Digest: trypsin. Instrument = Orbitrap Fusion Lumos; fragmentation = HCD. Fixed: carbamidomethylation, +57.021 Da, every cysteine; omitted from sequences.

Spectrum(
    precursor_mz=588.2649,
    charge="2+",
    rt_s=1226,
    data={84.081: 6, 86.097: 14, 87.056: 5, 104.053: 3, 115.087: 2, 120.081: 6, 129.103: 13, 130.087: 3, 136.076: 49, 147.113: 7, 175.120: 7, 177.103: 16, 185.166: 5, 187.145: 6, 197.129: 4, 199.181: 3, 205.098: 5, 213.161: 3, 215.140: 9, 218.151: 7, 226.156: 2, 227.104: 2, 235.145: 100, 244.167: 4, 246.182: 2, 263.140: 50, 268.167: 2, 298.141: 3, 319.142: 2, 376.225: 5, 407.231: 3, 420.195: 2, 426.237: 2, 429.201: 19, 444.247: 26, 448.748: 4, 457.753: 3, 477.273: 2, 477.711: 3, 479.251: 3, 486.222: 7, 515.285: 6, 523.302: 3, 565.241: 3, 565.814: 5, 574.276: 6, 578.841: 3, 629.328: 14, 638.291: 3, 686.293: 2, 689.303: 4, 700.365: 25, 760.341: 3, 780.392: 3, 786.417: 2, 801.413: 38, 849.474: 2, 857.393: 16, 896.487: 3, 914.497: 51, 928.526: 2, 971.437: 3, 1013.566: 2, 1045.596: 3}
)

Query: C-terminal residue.
R, arginine.

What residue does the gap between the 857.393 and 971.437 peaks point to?
Gap 114.044: asparagine (N), residue mass 114.043.

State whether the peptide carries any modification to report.
No, none.

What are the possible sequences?
GFNPADHFDR
Confidence in the match: 0.99
Close rivals: nothing close

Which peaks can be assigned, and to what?
429.201 [y7++]; 857.393 [y7]; 177.103 [a2]; 486.222 [y8++]; 175.120 [y1]; 574.276 [y4]; 120.081 [imm F]; 87.056 [imm N]; 205.098 [b2]; 689.303 [y5]; 477.711 [y8-NH3++]; 760.341 [y6]; 971.437 [y8]; 319.142 [b3]
Likely interfering peptide: YVLTANAPEAK, 2+, precursor 588.82. Ions: 147.113 [y1]; 218.151 [y2]; 263.140 [b2]; 376.225 [b3]; 444.247 [y4]; 477.273 [b4]; 515.285 [y5]; 629.328 [y6]; 700.365 [y7]; 801.413 [y8]; 914.497 [y9]; 1013.566 [y10]